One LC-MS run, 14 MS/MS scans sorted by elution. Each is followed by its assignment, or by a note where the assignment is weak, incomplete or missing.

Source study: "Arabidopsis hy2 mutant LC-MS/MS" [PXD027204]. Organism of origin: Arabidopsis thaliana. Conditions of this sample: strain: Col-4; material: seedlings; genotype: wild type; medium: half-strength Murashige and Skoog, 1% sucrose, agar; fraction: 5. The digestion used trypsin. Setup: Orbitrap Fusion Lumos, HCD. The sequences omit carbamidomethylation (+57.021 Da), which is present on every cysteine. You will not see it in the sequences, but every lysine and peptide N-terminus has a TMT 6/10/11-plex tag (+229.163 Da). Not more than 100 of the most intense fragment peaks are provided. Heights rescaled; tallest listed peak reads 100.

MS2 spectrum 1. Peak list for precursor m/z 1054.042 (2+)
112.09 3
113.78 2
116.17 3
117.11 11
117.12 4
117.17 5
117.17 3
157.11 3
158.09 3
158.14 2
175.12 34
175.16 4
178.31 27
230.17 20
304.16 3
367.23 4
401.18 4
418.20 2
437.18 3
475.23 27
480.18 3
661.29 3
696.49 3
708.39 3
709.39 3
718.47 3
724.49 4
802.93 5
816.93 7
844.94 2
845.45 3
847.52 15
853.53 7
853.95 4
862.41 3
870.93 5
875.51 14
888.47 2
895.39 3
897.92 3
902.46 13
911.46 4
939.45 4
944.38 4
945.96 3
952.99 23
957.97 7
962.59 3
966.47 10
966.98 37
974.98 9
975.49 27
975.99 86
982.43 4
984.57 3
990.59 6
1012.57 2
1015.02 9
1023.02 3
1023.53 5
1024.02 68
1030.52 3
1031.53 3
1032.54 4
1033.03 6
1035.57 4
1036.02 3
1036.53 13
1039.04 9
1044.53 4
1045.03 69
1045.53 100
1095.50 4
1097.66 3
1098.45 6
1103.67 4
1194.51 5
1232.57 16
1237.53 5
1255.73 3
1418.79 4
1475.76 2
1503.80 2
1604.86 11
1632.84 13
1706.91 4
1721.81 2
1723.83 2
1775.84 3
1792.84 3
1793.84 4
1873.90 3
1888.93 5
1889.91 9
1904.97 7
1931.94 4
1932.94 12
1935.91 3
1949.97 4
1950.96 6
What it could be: {"HKEHISAYGEGNER, carrying a sodium ion in place of a proton (+21.982 Da) at an undetermined site": "highly likely"}
Precursor neutral mass: 2106.069 Da
Matched peaks: 112.09 (immonium R-17), 157.11 (y1-18), 158.09 (y1-17), 175.12 (y1), 230.17 (intact tag), 304.16 (y2), 367.23 (b1), 401.18 (y3-17), 418.20 (y3), 475.23 (y4), 661.29 (y6), 696.49 (a2), 724.49 (b2), 816.93 (b10^2+), 845.45 (b11^2+), 847.52 (a3), 862.41 (y13-17^2+), 870.93 (y13^2+), 875.51 (b3), 895.39 (y8), 902.46 (b12^2+), 957.97 (b13-18^2+), 966.98 (b13^2+), 982.43 (y9), 984.57 (a4), 1012.57 (b4), 1045.03 (p-18^2+), 1045.53 (p-17^2+), 1095.50 (y10), 1232.57 (y11), 1503.80 (b9), 1604.86 (a10), 1632.84 (b10), 1723.83 (y13-17), 1904.97 (a13), 1932.94 (b13)

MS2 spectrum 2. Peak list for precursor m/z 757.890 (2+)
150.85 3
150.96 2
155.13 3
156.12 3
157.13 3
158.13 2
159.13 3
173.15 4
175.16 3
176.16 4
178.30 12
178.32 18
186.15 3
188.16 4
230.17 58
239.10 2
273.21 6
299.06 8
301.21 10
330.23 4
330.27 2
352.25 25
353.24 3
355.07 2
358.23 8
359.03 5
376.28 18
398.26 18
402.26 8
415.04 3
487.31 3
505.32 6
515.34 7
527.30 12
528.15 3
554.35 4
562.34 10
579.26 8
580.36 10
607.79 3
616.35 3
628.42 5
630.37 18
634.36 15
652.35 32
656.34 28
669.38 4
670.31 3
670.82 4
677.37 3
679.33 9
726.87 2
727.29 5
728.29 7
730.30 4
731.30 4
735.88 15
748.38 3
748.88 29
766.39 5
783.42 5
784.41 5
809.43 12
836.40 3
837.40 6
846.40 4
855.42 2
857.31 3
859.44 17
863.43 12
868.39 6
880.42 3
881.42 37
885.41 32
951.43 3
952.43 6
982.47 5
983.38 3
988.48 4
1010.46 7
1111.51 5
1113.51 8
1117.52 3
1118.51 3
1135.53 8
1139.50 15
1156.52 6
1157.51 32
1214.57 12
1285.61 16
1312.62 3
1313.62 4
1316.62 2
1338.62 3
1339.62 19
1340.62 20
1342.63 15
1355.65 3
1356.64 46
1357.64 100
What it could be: {"ATLDNDEEK and a sodium ion in place of a proton (+21.982 Da), position not fixed by the fragments": "highly likely"}
Protein's organism: Arabidopsis thaliana; Precursor neutral mass: 1513.765 Da
Matched peaks: 230.17 (intact tag), 273.21 (a1), 301.21 (b1), 376.28 (y1), 402.26 (b2), 487.31 (y2-18), 505.32 (y2), 515.34 (b3), 607.79 (y8^2+), 616.35 (y3-18), 630.37 (b4), 634.36 (y3), 748.88 (p-18^2+), 868.39 (y5-17), 881.42 (b6), 885.41 (y5), 982.47 (a7), 1010.46 (b7), 1111.51 (a8), 1113.51 (y7), 1139.50 (b8), 1214.57 (y8)

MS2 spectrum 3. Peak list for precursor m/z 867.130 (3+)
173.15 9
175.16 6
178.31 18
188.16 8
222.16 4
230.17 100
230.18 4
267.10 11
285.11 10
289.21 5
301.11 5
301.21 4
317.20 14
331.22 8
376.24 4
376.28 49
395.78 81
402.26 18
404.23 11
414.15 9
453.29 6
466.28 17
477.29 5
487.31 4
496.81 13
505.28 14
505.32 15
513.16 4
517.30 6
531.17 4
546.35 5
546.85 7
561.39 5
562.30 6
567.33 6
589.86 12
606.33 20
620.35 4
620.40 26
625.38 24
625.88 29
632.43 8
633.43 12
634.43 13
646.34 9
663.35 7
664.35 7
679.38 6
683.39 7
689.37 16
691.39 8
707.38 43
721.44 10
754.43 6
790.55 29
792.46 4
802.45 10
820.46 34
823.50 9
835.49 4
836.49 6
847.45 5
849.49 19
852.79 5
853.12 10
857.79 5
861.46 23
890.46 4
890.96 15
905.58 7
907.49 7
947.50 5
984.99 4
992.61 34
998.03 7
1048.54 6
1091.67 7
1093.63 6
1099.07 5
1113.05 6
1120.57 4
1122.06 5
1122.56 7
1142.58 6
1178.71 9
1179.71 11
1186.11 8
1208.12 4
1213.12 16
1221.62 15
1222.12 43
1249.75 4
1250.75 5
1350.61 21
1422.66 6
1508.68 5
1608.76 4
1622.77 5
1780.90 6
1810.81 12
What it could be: {"SSTTTISD(-18.01)GSSDASVSDGKK": "less likely", "SSTTTISDGSSD(-18.01)ASVSDGKK": "less likely", "SSTTTISDGS(-18.01)SDASVSDGKK": "less likely", "SSTTTISDGSS(-18.01)DASVSDGKK": "less likely"}
Precursor neutral mass: 2598.368 Da
Matched peaks for the first candidate: 230.17 (intact tag), 289.21 (a1), 317.20 (b1), 376.24 (a2), 376.28 (y1), 395.78 (y3^2+), 404.23 (b2), 453.29 (y4^2+), 477.29 (a3), 496.81 (y5^2+), 505.28 (b3), 546.35 (y6^2+), 589.86 (y7^2+), 606.33 (b4), 625.38 (y8^2+), 625.88 (y8^2+ isotope), 679.38 (a5), 689.37 (b5-18), 707.38 (b5), 790.55 (y3), 792.46 (a6), 802.45 (b6-18), 820.46 (b6), 861.46 (p-17^3+), 890.46 (y14^2+), 905.58 (y4), 907.49 (b7), 992.61 (y5), 1091.67 (y6), 1178.71 (y7), 1179.71 (y7 isotope), 1249.75 (y8), 1250.75 (y8 isotope), 1350.61 (b12), 1508.68 (b14)

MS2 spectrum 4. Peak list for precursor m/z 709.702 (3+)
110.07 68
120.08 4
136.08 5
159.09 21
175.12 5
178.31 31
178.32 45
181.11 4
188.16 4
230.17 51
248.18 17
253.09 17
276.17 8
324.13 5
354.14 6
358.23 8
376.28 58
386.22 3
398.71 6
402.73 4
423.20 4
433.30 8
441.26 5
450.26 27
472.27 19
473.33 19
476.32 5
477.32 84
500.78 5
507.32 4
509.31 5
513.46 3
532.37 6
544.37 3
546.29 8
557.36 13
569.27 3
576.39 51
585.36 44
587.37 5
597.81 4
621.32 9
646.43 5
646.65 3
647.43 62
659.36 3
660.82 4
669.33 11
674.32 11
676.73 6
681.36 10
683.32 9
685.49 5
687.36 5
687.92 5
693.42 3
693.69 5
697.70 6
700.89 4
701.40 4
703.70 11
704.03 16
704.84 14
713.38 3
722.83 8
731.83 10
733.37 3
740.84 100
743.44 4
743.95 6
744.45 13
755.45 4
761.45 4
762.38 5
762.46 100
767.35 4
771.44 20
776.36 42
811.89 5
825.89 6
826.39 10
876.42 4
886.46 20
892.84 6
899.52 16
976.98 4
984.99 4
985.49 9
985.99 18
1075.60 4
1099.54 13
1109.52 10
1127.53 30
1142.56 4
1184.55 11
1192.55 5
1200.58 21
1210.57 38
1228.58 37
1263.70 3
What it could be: {"GANLWDD(-18.01)GSTHDAVTK": "about even", "GANLWDDGS(-18.01)THDAVTK": "less likely"}
Precursor neutral mass: 2126.084 Da
Matched peaks for the first candidate: 110.07 (immonium H), 159.09 (immonium W), 230.17 (intact tag), 253.09 (int(HD)), 324.13 (int(HDA)), 354.14 (int(THD)), 358.23 (b2), 376.28 (y1), 423.20 (int(HDAV)), 441.26 (y6-18^2+), 450.26 (y6^2+), 472.27 (b3), 477.32 (y2), 500.78 (y7^2+), 557.36 (a4), 576.39 (y3), 585.36 (b4), 621.32 (y10^2+), 647.43 (y4), 674.32 (b11-18^2+), 683.32 (b11^2+), 703.70 (p-18^3+), 704.03 (p-17^3+), 731.83 (b12-18^2+), 740.84 (b12^2+), 743.44 (a5), 744.45 (y5-18), 762.46 (y5), 767.35 (b13-18^2+), 771.44 (b5), 776.36 (b13^2+), 825.89 (b14^2+), 826.39 (b14^2+ isotope), 876.42 (b15^2+), 886.46 (b6), 899.52 (y6), 1099.54 (a9), 1109.52 (b9-18), 1127.53 (b9), 1200.58 (a10), 1210.57 (b10-18), 1228.58 (b10)

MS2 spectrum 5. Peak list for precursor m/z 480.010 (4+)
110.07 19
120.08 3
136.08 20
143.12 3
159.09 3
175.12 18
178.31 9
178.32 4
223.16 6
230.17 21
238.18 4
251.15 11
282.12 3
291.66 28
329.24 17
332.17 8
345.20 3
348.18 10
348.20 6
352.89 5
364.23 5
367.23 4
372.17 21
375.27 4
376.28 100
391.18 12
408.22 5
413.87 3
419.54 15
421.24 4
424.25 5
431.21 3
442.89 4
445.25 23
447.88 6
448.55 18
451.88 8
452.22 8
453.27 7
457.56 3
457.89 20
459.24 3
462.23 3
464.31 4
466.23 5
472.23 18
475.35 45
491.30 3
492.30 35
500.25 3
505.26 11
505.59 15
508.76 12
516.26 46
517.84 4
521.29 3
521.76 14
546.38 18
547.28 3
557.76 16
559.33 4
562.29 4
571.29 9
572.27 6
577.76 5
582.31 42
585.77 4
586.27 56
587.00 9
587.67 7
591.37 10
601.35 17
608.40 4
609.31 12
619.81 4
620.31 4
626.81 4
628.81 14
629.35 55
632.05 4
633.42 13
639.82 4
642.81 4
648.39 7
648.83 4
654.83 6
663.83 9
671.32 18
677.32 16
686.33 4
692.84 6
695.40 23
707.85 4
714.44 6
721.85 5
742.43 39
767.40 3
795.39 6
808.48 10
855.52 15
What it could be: {"VYVGQGQDGISAVK and a calcium ion in place of two protons (+37.947 Da), position not fixed by the fragments": "highly likely"}
Precursor neutral mass: 1916.011 Da
Matched peaks: 136.08 (immonium Y), 230.17 (intact tag), 238.18 (y2^2+), 329.24 (b1), 376.28 (y1), 464.31 (a2), 475.35 (y2), 492.30 (b2), 546.38 (y3), 562.29 (y9-18^2+), 571.29 (y9^2+), 591.37 (b3), 626.81 (y10-17^2+), 633.42 (y4), 648.39 (b4), 654.83 (y11-18^2+), 663.83 (y11^2+)

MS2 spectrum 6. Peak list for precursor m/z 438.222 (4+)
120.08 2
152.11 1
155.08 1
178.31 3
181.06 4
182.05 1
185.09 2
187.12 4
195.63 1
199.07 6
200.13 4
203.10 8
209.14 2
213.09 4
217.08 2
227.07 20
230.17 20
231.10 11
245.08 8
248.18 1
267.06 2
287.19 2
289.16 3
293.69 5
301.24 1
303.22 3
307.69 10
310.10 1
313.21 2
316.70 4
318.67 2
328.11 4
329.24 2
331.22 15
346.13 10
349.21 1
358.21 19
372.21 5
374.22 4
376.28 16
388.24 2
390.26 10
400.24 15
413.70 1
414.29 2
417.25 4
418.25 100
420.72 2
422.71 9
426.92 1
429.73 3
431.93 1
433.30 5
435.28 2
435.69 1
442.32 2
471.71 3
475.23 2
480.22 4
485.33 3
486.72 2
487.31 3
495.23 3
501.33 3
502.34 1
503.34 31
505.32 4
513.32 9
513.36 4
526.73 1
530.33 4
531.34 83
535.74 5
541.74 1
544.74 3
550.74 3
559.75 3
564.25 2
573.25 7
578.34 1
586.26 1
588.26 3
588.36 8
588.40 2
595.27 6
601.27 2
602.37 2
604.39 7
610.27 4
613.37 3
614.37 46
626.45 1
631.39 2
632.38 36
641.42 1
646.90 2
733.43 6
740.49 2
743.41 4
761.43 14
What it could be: {"TSLTEDFSPEK + a calcium ion in place of two protons (+37.947 Da) (site open)": "highly likely"}
Precursor neutral mass: 1748.859 Da
Matched peaks: 120.08 (immonium F), 185.09 (int(SP)), 203.10 (int(TE-28)), 213.09 (int(TE-18)), 230.17 (intact tag), 231.10 (int(TE)), 303.22 (a1), 331.22 (b1), 376.28 (y1), 390.26 (a2), 400.24 (b2-18), 418.25 (b2), 486.72 (y6-17^2+), 487.31 (y2-18), 495.23 (y6^2+), 503.34 (a3), 505.32 (y2), 513.32 (b3-18), 531.34 (b3), 550.74 (y7-18^2+), 559.75 (y7^2+), 601.27 (y8-18^2+), 602.37 (y3), 604.39 (a4), 610.27 (y8^2+), 614.37 (b4-18), 632.38 (b4), 733.43 (a5), 743.41 (b5-18), 761.43 (b5)

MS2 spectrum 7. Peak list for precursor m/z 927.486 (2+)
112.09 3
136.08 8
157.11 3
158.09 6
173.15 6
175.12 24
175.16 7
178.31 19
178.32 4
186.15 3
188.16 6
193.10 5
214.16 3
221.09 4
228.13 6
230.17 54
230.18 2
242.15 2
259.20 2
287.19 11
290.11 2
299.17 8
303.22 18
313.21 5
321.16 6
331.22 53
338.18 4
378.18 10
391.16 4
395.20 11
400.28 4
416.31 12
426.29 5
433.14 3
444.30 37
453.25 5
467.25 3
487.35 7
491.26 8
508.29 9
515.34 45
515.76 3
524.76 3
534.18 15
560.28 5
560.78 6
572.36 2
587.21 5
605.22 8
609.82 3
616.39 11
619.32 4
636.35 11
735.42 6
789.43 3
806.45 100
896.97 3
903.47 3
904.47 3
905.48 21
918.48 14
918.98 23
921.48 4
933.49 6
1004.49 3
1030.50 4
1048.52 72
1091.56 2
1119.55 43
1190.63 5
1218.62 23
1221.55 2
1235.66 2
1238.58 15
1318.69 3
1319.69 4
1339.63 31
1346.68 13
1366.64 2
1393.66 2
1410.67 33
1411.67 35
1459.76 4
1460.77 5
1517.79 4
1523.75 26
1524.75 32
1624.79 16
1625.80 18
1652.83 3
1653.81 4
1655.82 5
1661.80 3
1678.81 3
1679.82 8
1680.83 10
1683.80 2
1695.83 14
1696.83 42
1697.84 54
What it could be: {"TLATD(-18.01)GYDAVQIGYR": "highly likely"}
PTMs: dehydration on D5; Intensity explained: 72%; Precursor neutral mass: 1852.957 Da; Order not fixed by the main ion series: D5-Y7
Matched peaks: 112.09 (immonium R-17), 136.08 (immonium Y), 157.11 (y1-18), 158.09 (y1-17), 175.12 (y1), 193.10 (int(GY-28)), 214.16 (int(QI-28)), 221.09 (int(GY)), 228.13 (int(VQ)), 230.17 (intact tag), 242.15 (int(QI)), 299.17 (int(AVQ)), 303.22 (a1), 321.16 (y2-17), 331.22 (b1), 338.18 (y2), 378.18 (y3-17), 395.20 (y3), 416.31 (a2), 426.29 (b2-18), 433.14 (int(D(-18.01)GYD)), 444.30 (b2), 487.35 (a3), 491.26 (y4-17), 508.29 (y4), 515.34 (b3), 616.39 (b4), 619.32 (y5-17), 636.35 (y5), 735.42 (y6), 789.43 (y7-17), 806.45 (y7), 903.47 (y8-18), 904.47 (y8-18 isotope), 918.48 (p-18^2+), 918.98 (p-18^2+ isotope), 921.48 (y8), 933.49 (b7), 1030.50 (b8-18), 1048.52 (b8), 1091.56 (a9), 1119.55 (b9), 1190.63 (a10), 1218.62 (b10), 1221.55 (y11-17), 1238.58 (y11), 1318.69 (a11), 1319.69 (a11 isotope), 1339.63 (y12), 1346.68 (b11), 1410.67 (y13), 1411.67 (y13 isotope), 1459.76 (b12), 1460.77 (b12 isotope), 1523.75 (y14), 1524.75 (y14 isotope)

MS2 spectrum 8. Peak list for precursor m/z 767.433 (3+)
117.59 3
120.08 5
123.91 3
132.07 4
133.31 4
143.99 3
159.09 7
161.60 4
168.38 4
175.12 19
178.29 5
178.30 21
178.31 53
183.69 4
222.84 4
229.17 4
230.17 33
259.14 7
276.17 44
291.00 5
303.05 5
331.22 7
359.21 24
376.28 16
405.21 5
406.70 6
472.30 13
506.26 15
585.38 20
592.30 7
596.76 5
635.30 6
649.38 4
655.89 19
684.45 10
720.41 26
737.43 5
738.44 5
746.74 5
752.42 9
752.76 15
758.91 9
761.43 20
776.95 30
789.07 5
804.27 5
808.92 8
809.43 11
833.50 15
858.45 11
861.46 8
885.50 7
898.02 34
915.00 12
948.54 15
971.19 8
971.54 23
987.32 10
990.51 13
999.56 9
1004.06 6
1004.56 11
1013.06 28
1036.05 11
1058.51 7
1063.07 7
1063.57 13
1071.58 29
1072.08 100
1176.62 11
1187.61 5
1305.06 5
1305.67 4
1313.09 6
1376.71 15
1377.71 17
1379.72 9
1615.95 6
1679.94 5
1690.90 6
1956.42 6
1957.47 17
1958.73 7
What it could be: {"ELLVGKDD(-18.01)ELLETETR": "about even", "ELLVGKD(-18.01)DELLETETR": "about even"}
Precursor neutral mass: 2299.277 Da
Matched peaks for the first candidate: 175.12 (y1), 230.17 (intact tag), 259.14 (y2-17), 276.17 (y2), 331.22 (a1), 359.21 (b1), 405.21 (y3), 472.30 (b2), 506.26 (y4), 585.38 (b3), 635.30 (y5), 655.89 (b8^2+), 684.45 (b4), 720.41 (b9^2+), 761.43 (p-18^3+), 776.95 (b10^2+), 808.92 (y12^2+), 809.43 (y12^2+ isotope), 833.50 (b11^2+), 858.45 (y13^2+), 861.46 (y7), 898.02 (b12^2+), 915.00 (y14^2+), 948.54 (b13^2+), 971.54 (y15^2+), 990.51 (y8), 1004.06 (b14-18^2+), 1004.56 (b14-18^2+ isotope), 1013.06 (b14^2+)

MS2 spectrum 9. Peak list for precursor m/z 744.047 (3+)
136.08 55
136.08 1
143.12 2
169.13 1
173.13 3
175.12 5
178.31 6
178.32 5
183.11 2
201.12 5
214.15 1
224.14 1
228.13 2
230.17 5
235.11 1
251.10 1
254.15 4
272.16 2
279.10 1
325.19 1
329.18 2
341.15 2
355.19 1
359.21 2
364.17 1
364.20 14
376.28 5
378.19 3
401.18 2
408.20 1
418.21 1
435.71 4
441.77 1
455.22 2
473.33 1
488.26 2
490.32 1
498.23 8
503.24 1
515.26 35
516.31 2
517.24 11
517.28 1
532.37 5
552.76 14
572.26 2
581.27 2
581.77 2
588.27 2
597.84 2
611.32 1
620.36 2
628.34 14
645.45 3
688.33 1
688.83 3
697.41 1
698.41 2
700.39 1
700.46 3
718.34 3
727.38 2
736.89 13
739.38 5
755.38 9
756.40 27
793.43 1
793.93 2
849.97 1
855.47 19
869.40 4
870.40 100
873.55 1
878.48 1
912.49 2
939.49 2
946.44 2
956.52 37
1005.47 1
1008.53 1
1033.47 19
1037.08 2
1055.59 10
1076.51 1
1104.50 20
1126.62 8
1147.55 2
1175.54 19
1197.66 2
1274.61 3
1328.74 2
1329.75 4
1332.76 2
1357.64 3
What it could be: {"EED(-18.01)GIDYAAVTVQLPGGER": "highly likely"}
PTMs: dehydration on D3; Intensity explained: 74%; Precursor neutral mass: 2229.119 Da; Order not fixed by the main ion series: D3-I5, G16-E18
Matched peaks: 136.08 (immonium Y), 173.13 (int(VT-28)), 175.12 (y1), 183.11 (int(VT-18)), 201.12 (int(VT)), 228.13 (int(VQ)), 230.17 (intact tag), 235.11 (int(YA)), 251.10 (int(DY-28)), 254.15 (int(AVT-18)), 272.16 (int(AVT)), 279.10 (int(DY)), 325.19 (int(LPGG)), 329.18 (int(TVQ)), 341.15 (int(PGGE)), 359.21 (b1), 401.18 (y4-17), 418.21 (y4), 488.26 (b2), 498.23 (y5-17), 515.26 (y5), 611.32 (y6-17), 628.34 (y6), 727.38 (a5), 739.38 (y7-17), 755.38 (b5), 756.40 (y7), 855.47 (y8), 870.40 (b6), 939.49 (y9-17), 956.52 (y9), 1005.47 (a7), 1033.47 (b7), 1055.59 (y10), 1076.51 (a8), 1104.50 (b8), 1126.62 (y11), 1147.55 (a9), 1175.54 (b9), 1197.66 (y12), 1274.61 (b10), 1357.64 (b11-18)

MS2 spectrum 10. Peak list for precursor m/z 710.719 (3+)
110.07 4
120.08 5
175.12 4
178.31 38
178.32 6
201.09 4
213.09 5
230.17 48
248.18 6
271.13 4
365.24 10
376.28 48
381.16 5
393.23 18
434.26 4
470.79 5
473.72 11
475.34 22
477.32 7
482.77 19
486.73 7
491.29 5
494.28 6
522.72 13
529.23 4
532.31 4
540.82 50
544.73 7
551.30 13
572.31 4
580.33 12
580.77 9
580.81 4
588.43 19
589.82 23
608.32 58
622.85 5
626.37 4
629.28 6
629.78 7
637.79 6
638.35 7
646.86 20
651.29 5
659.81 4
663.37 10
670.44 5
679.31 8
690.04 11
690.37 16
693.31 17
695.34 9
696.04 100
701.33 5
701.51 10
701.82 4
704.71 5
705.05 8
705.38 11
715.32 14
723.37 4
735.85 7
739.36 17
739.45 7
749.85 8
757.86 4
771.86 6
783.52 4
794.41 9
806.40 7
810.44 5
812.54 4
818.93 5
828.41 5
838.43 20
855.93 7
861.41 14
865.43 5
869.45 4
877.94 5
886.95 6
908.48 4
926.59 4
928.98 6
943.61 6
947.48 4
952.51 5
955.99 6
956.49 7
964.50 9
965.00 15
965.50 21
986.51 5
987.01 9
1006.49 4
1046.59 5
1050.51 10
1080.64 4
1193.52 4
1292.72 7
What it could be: no confident match
Precursor neutral mass: 2129.135 Da

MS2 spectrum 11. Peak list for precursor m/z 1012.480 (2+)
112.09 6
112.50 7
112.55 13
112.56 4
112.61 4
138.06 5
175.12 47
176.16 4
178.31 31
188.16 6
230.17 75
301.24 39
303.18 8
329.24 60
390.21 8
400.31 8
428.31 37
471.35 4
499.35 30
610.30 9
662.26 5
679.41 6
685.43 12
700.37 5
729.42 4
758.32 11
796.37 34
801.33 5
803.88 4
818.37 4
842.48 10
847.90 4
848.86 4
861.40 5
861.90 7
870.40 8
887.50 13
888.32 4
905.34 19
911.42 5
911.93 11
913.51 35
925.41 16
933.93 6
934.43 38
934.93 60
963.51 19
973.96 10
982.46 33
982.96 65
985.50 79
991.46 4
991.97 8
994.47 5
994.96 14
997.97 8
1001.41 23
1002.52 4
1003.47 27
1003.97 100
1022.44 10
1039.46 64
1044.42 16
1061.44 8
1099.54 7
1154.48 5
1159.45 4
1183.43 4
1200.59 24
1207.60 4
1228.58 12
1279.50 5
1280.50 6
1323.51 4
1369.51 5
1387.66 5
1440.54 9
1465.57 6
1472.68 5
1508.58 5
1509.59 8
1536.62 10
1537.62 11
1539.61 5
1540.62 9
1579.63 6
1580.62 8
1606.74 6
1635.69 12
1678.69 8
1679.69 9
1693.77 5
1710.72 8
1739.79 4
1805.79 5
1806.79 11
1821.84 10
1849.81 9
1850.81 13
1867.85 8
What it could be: {"VVAWYDNEWGYSQR with a sodium ion in place of a proton (+21.982 Da); the site is not settled": "highly likely"}
Precursor neutral mass: 2022.945 Da
Matched peaks: 112.09 (immonium R-17), 175.12 (y1), 230.17 (intact tag), 301.24 (a1), 303.18 (y2), 329.24 (b1), 390.21 (y3), 400.31 (a2), 428.31 (b2), 471.35 (a3), 499.35 (b3), 610.30 (y5), 685.43 (b4), 796.37 (y6), 925.41 (y7), 985.50 (b6), 1003.47 (p-18^2+), 1003.97 (p-17^2+), 1022.44 (y8-17), 1039.46 (y8), 1099.54 (b7), 1159.45 (y9-17), 1200.59 (a8), 1228.58 (b8), 1508.58 (y11-17), 1509.59 (y11-17 isotope), 1579.63 (y12-17), 1580.62 (y12-17 isotope), 1678.69 (y13-17), 1679.69 (y13-17 isotope)

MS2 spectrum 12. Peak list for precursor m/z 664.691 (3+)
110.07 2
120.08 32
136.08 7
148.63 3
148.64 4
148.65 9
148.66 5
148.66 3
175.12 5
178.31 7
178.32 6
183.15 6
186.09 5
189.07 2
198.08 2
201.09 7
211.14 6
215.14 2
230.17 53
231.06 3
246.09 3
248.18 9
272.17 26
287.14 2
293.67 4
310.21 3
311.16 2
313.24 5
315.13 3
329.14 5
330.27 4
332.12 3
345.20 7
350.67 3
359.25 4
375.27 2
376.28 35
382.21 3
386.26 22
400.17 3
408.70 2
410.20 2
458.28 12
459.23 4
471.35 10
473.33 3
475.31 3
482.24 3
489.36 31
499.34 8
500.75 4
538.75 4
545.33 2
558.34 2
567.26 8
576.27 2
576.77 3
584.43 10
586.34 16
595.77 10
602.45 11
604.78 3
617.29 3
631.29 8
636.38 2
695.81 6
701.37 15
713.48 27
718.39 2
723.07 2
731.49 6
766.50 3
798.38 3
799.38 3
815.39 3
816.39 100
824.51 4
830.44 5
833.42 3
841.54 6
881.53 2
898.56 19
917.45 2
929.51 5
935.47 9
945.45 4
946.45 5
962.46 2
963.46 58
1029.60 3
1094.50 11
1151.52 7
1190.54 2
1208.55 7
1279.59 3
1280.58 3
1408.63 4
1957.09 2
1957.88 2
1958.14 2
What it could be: {"DLQDDFMGGAE(-18.01)IIK": "more likely than not"}
Precursor neutral mass: 1991.051 Da
Matched peaks: 120.08 (immonium F), 186.09 (int(GGA)), 189.07 (int(MG)), 230.17 (intact tag), 231.06 (int(DD)), 246.09 (int(MGG)), 345.20 (b1), 359.25 (y1-17), 376.28 (y1), 458.28 (b2), 471.35 (y2-18), 489.36 (y2), 558.34 (a3), 584.43 (y3-18), 586.34 (b3), 602.45 (y3), 701.37 (b4), 713.48 (y4), 766.50 (y5-18), 798.38 (b5-18), 799.38 (b5-17), 816.39 (b5), 824.51 (y6-17), 841.54 (y6), 881.53 (y7-17), 898.56 (y7), 935.47 (a6), 945.45 (b6-18), 946.45 (b6-18 isotope), 963.46 (b6), 1029.60 (y8), 1094.50 (b7), 1151.52 (b8), 1190.54 (b9-18), 1208.55 (b9), 1279.59 (b10)

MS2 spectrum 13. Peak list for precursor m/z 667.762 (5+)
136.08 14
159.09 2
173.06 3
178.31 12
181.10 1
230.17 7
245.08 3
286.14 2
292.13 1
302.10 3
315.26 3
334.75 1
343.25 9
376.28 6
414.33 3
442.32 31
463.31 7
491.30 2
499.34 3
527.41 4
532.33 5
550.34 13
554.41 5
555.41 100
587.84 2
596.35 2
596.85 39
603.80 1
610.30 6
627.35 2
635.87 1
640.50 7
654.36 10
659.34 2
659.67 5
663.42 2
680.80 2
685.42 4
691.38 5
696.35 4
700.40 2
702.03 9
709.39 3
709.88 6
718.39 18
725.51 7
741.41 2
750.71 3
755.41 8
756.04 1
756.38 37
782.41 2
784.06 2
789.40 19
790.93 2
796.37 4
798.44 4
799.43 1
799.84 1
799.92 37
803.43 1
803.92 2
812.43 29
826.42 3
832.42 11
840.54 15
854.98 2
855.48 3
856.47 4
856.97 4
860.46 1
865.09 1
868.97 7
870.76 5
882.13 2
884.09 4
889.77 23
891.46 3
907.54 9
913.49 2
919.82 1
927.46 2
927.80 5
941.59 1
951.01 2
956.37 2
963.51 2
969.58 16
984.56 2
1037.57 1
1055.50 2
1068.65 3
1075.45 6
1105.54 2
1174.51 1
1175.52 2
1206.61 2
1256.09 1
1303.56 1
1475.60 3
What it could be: unknown
Precursor neutral mass: 3333.774 Da

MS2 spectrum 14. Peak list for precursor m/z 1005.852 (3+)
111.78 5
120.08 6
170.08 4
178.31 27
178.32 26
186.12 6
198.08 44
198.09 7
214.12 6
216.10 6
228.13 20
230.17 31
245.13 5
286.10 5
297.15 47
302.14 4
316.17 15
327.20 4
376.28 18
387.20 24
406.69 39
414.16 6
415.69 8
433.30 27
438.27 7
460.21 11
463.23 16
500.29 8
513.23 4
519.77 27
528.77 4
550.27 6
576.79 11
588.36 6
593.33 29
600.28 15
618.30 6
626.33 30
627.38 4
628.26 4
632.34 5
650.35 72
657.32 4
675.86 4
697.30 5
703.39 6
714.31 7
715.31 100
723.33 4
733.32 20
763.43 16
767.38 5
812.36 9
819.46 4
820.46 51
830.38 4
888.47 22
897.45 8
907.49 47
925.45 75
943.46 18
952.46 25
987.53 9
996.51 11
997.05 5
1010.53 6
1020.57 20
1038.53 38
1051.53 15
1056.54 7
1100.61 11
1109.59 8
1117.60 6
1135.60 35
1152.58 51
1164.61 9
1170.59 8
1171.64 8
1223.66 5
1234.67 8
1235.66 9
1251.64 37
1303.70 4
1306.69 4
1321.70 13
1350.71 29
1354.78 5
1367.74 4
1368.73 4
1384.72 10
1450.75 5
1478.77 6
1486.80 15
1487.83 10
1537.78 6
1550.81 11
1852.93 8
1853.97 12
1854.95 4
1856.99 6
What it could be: not identified
Precursor neutral mass: 3014.534 Da